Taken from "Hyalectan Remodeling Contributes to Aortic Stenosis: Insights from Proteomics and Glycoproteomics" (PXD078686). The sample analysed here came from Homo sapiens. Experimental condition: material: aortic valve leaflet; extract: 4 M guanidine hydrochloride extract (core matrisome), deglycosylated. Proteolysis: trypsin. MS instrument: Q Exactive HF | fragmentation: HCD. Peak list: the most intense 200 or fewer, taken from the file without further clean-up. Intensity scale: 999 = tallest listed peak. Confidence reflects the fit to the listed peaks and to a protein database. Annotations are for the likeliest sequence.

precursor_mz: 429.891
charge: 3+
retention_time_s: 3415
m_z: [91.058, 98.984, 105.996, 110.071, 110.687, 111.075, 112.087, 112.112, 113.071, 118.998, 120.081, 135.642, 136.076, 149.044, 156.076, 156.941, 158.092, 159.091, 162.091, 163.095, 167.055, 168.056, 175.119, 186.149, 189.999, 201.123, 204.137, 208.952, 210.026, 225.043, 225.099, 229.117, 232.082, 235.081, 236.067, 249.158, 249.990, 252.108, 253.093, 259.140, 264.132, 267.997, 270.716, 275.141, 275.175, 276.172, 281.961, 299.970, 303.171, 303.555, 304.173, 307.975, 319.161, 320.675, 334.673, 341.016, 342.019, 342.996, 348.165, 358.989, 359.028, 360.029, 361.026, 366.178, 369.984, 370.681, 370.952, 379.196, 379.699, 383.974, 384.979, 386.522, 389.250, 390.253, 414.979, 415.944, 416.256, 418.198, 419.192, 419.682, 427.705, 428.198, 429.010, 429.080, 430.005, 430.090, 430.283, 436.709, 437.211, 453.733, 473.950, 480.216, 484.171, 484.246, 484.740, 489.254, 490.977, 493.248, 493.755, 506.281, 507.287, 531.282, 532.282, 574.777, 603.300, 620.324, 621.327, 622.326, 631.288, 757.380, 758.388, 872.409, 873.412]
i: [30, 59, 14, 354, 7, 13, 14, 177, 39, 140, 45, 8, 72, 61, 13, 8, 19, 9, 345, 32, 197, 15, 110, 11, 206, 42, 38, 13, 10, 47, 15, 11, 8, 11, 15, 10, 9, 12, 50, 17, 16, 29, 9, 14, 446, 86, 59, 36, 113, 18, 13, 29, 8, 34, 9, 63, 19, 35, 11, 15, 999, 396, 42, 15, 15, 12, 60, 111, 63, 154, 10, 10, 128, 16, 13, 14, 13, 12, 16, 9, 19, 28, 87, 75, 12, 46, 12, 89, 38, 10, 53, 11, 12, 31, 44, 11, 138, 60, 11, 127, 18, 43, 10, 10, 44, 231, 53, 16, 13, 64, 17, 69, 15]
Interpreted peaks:
204.137,y2 +GK
620.324,y5 +ERM
757.380,y6 +H
379.196,y6(2+)
493.248,y8(2+) +DI
303.171,b2 +[Delta:H(2)C(2)]-YL
418.198,b3 +D
531.282,b4 +I
334.673,b5(2+) +H
370.681,y6-NH3(2+)
484.246,y8-H2O(2+)
484.740,y8-NH3(2+)
162.091,a1
275.175,a2
366.178,int(DIH)
110.071,imm. H
112.087,imm. R-NH3
136.076,imm. Y
111.075,imm. H isotope
163.095,a1 isotope
304.173,b2 isotope
379.699,y6(2+) isotope
532.282,b4 isotope
621.327,y5 isotope
622.326,y5 2nd isotope
758.388,y6 isotope
First choice: [Delta:H(2)C(2)]-YLDIHERMGK [0.80]